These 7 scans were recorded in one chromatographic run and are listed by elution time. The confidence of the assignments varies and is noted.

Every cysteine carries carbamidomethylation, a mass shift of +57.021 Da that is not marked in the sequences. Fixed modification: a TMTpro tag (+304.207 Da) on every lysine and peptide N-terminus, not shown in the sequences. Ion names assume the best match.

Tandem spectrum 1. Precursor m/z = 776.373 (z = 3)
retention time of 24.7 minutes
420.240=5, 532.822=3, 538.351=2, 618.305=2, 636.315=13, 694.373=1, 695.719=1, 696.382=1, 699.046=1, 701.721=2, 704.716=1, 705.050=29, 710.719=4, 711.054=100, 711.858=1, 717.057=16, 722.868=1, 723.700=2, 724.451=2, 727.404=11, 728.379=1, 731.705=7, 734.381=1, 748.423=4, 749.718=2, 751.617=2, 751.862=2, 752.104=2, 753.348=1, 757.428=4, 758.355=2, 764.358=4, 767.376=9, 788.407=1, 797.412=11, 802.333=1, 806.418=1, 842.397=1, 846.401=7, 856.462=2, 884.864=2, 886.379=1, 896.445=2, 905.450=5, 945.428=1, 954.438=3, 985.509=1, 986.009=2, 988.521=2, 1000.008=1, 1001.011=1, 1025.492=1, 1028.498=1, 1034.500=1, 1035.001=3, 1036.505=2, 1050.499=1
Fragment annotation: 420.24 (b1), 532.82 (y7^2), 538.35 (y2), 618.31 (b3-18), 636.32 (b3), 694.37 (y9^2), 724.45 (y4), 753.35 (b10-98^2), 797.41 (y11-98^2), 802.33 (b10^2), 842.40 (b5-98), 846.40 (y11^2), 886.38 (b12-18^2), 905.45 (y13-98^2), 945.43 (y13-18^2), 954.44 (y13^2)
Rank 1: DTDHS[+79.9663]RS[+79.9663]PSRSVSK
Posterior probability: 85%
Other possibilities: none
Calculated mass: 2326.0965 Da; Bond coverage: 6 of 13

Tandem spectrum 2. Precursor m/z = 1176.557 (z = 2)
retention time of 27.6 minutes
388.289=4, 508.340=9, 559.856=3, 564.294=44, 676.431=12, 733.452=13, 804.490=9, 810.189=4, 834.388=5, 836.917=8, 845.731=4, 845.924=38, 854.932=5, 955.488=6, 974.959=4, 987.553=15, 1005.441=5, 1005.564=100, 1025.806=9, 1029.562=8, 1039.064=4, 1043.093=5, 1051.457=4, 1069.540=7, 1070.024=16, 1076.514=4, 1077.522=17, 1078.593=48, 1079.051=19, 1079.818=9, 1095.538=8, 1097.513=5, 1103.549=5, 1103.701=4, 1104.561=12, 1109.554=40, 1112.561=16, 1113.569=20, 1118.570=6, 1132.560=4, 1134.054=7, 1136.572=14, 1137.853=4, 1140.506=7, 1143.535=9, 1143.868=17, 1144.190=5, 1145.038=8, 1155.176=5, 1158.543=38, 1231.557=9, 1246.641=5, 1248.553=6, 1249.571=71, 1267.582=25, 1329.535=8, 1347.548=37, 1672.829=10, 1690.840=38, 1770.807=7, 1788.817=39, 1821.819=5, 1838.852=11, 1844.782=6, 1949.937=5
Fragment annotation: 508.34 (y2), 564.29 (b3), 676.43 (y4), 733.45 (y5), 804.49 (y6), 834.39 (b7-18), 845.92 (y17-98^2), 987.55 (y9-18), 1005.56 (y9), 1077.52 (b9-98), 1246.64 (y12-98), 1249.57 (b11-98), 1329.54 (b11-18), 1347.55 (b11), 1690.84 (y17-98), 1770.81 (y17-18), 1788.82 (y17), 1844.78 (b18)
Rank 1: SGDGGSSRS[+79.9663]GDGGSAGPAGK
Posterior probability: 50%
Other possibilities: SGDGGS[+79.9663]SRSGDGGSAGPAGK - 20%; SGDGGSS[+79.9663]RSGDGGSAGPAGK - 15%

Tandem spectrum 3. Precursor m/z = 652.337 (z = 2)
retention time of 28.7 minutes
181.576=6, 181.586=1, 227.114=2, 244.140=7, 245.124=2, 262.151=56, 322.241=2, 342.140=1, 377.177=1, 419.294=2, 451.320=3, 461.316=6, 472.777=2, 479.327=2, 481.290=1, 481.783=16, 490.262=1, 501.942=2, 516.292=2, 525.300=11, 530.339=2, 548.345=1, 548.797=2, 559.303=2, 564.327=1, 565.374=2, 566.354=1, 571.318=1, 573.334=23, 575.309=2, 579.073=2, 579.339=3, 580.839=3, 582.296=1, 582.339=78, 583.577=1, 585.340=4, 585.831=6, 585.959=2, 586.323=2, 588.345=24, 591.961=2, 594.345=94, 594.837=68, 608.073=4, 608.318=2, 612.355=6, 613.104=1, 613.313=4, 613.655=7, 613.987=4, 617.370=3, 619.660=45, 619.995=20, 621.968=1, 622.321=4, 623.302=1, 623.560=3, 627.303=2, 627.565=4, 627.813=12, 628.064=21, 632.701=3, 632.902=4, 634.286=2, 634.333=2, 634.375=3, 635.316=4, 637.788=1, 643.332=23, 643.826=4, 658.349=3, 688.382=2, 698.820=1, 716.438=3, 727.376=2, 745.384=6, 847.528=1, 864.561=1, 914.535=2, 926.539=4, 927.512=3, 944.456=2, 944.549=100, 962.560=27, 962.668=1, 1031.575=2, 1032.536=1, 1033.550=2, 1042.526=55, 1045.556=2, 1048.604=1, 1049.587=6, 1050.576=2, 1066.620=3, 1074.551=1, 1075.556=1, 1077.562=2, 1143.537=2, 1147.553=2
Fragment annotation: 244.14 (y2-18), 245.12 (y2-17), 262.15 (y2), 377.18 (y3), 461.32 (b1), 472.78 (b6-98^2), 490.26 (y4), 516.29 (b7-98^2), 530.34 (b2-18), 548.35 (b2), 571.32 (y5-18), 617.37 (b3-98), 643.33 (precursor-18^2), 643.83 (precursor-17^2), 658.35 (y6-98), 716.44 (b4-98), 745.38 (y7-98), 944.55 (b6-98), 1031.58 (b7-98), 1042.53 (b6)
Rank 1: RSS[+79.9663]VLDSR
Posterior probability: 95%
Other possibilities: RS[+79.9663]SVLDSR - 5%
Calculated mass: 1302.6618 Da; Bond coverage: 5 of 7

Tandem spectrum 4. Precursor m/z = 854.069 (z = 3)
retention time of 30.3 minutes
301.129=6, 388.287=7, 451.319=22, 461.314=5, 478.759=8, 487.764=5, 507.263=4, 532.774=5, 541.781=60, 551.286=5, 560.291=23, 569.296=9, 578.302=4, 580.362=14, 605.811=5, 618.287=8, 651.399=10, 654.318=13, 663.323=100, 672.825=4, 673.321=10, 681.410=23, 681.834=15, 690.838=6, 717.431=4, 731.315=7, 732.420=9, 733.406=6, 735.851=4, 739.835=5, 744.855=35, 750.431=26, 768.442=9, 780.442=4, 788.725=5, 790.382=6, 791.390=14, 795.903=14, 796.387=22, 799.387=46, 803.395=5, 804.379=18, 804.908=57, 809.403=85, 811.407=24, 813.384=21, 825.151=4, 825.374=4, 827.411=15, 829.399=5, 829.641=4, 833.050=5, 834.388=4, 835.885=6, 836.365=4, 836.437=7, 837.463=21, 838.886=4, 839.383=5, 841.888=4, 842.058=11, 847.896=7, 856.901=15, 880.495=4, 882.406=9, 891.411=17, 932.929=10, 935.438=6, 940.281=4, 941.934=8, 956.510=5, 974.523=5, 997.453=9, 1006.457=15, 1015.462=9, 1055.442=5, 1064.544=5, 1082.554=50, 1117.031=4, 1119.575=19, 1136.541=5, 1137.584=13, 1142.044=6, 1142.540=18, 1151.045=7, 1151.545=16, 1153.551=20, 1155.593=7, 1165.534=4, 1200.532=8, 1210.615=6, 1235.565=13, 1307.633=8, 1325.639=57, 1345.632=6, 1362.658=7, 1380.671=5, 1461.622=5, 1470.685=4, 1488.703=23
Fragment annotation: 301.13 (YH internal), 451.32 (y1), 461.31 (b1), 487.76 (y6-98^2), 532.77 (b6-18^2), 541.78 (b6^2), 569.30 (y7-98^2), 580.36 (y2), 605.81 (b7^2), 618.29 (y7^2), 654.32 (b8-18^2), 663.32 (b8^2), 681.41 (y3), 690.84 (y9-98^2), 717.43 (b3), 731.32 (y9-17^2), 735.85 (b9-18^2), 744.86 (b9^2), 750.43 (y4-98), 804.38 (b10-18^2), 813.38 (b10^2), 837.46 (y5-98), 847.90 (b11-18^2), 856.90 (b11^2), 880.50 (b4), 891.41 (b12-98^2), 935.44 (y5), 941.93 (b13-98^2), 974.52 (y6-98), 1006.46 (b14-98^2), 1055.44 (b14^2), 1064.54 (b6-18), 1082.55 (b6), 1137.58 (y7-98), 1210.62 (b7), 1235.57 (y7), 1307.63 (b8-18), 1325.64 (b8), 1380.67 (y9-98), 1461.62 (y9-17), 1470.69 (b9-18), 1488.70 (b9)
Rank 1: RQQYSDQDYHSS[+79.9663]TEK
Posterior probability: 60%
Other possibilities: RQQYSDQDYHS[+79.9663]STEK - 40%

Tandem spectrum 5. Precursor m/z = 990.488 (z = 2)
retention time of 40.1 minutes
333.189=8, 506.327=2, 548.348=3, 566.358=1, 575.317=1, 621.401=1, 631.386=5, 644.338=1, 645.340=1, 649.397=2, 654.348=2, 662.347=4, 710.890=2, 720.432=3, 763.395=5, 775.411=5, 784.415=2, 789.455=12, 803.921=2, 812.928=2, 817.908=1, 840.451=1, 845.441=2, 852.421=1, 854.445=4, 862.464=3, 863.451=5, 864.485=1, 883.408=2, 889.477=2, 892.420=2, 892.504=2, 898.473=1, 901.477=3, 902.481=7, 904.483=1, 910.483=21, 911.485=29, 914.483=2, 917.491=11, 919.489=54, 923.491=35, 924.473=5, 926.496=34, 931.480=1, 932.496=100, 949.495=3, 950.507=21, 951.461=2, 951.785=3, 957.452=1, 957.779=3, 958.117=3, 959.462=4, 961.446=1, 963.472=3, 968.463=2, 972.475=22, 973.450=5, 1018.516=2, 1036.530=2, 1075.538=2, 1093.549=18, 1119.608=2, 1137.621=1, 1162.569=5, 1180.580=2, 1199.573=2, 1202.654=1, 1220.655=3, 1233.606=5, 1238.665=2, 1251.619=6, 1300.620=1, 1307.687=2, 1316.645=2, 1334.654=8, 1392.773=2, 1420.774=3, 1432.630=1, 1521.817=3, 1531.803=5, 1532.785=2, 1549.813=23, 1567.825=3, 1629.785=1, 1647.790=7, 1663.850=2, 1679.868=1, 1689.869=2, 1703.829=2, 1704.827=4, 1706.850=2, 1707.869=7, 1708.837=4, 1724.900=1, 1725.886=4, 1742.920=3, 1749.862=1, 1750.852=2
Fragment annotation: 333.19 (y3), 548.35 (b2), 575.32 (y5), 621.40 (a3), 631.39 (b3-18), 644.34 (y6-18), 649.40 (b3), 654.35 (b11-98^2), 662.35 (y6), 710.89 (b12-98^2), 720.43 (b4), 763.40 (y7), 775.41 (b13-98^2), 789.46 (b5-98), 803.92 (b14-98^2), 845.44 (y8-17), 854.45 (b15-98^2), 862.46 (y8), 931.48 (y9-18), 949.50 (y9), 1018.52 (y10-18), 1036.53 (y10), 1075.54 (y11-18), 1093.55 (y11), 1119.61 (b9-98), 1162.57 (y12-98), 1199.57 (b9-18), 1220.66 (b10-98), 1233.61 (y13-98), 1300.62 (b10-18), 1307.69 (b11-98), 1334.65 (y14-98), 1420.77 (b12-98), 1432.63 (y14), 1549.81 (b13-98), 1629.79 (b13-18), 1647.79 (b13), 1704.83 (b14)
Rank 1: SRTAS[+79.9663]GSSVTSLEGTR
Posterior probability: 85%
Other possibilities: SRTASGS[+79.9663]SVTSLEGTR - 10%
Calculated mass: 1978.9646 Da; Bond coverage: 12 of 15

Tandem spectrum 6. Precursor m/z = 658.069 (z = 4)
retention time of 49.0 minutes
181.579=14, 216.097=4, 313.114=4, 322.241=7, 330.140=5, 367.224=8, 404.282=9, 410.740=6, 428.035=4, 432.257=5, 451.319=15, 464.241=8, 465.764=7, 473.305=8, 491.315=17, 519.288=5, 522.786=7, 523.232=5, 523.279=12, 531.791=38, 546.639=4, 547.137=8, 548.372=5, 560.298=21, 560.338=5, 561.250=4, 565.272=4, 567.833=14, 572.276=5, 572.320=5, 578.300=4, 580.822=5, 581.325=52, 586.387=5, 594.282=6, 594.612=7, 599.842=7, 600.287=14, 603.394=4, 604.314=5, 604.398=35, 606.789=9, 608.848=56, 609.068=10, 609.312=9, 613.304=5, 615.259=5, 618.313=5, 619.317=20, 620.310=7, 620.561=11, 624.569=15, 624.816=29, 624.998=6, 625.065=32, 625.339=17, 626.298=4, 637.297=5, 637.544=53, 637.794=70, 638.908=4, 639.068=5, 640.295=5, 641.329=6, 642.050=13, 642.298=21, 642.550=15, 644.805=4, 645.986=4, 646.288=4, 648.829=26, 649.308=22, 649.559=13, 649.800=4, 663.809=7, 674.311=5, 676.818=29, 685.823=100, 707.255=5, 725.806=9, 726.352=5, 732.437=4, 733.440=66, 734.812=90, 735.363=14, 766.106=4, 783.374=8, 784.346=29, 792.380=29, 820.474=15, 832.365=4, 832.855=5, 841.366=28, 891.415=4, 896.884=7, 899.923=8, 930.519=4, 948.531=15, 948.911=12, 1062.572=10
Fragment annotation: 330.14 (SQN internal), 404.28 (b1), 432.26 (y4), 464.24 (y8^2), 473.31 (b2-18), 491.32 (b2), 519.29 (y5), 523.23 (y14^3), 561.25 (y15^3), 572.28 (y10^2), 586.39 (b3-18), 604.40 (b3), 606.79 (y11-98^2), 685.82 (y13-98^2), 725.81 (y13-18^2), 733.44 (b4), 734.81 (y13^2), 735.36 (y14-98^2), 784.35 (y14^2), 792.38 (y15-98^2), 820.47 (b5), 832.37 (y15-18^2), 832.86 (y15-17^2), 841.37 (y15^2), 896.88 (y16-17^2), 899.92 (y17-98^2), 930.52 (b6-18), 948.53 (b6), 948.91 (y17^2), 1062.57 (b7)
Rank 1: VSLESQNVGTS[+79.9663]TDRDHSGISR
Posterior probability: 90%
Other possibilities: VSLESQNVGT[+79.9663]STDRDHSGISR - 5%; VSLESQNVGTST[+79.9663]DRDHSGISR - 5%
Calculated mass: 2628.2465 Da; Bond coverage: 12 of 20

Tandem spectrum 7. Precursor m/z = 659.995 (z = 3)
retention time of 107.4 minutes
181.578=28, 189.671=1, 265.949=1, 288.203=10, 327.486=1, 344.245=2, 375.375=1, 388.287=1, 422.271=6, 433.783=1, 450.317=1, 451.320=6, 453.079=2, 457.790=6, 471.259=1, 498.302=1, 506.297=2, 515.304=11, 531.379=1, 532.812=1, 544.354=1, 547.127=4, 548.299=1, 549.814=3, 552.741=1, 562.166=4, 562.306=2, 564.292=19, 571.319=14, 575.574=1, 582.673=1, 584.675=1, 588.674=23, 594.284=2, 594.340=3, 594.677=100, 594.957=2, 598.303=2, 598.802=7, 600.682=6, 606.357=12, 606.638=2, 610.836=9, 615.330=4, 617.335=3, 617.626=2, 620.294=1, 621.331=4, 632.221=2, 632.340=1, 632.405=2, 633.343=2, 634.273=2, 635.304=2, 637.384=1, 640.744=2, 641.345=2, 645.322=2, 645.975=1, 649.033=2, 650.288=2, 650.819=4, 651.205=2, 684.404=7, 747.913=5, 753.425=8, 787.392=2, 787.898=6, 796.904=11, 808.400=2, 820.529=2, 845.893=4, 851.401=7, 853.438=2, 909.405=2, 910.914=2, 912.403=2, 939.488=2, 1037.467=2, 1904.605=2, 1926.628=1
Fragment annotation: 288.20 (y2), 344.25 (b3^2), 422.27 (b5-98^2), 457.79 (b6-98^2), 471.26 (b5^2), 515.30 (b7-98^2), 531.38 (b2), 564.29 (b7^2), 571.32 (y5), 598.80 (b8-98^2), 684.40 (y6), 753.43 (y7-98), 796.90 (b12-98^2), 845.89 (b12^2), 851.40 (y7), 853.44 (b13-98^2), 939.49 (y9-98), 1037.47 (y9)
Rank 1: LLRSS[+79.9663]ADS[+79.9663]LPGELR
Posterior probability: 65%
Other possibilities: LLRS[+79.9663]SADS[+79.9663]LPGELR - 30%

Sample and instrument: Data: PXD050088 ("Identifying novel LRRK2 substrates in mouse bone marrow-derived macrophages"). The biological material was derived from Mus musculus. The study asks how the Parkinson's disease-linked LRRK2 G2019S variant, and a kinase-dead D1994A mutant, change LRRK2 substrate phosphorylation in mouse bone marrow-derived macrophages after lysosomal damage. Wild-type and mutant macrophages, untreated or treated with LLOMe, were compared by TMTpro 16-plex proteomics and phosphoproteomics with four replicates per condition. Sample conditions: material: bone marrow-derived macrophages. The proteins had been digested by trypsin. How were the spectra acquired? On Orbitrap Eclipse, using CID.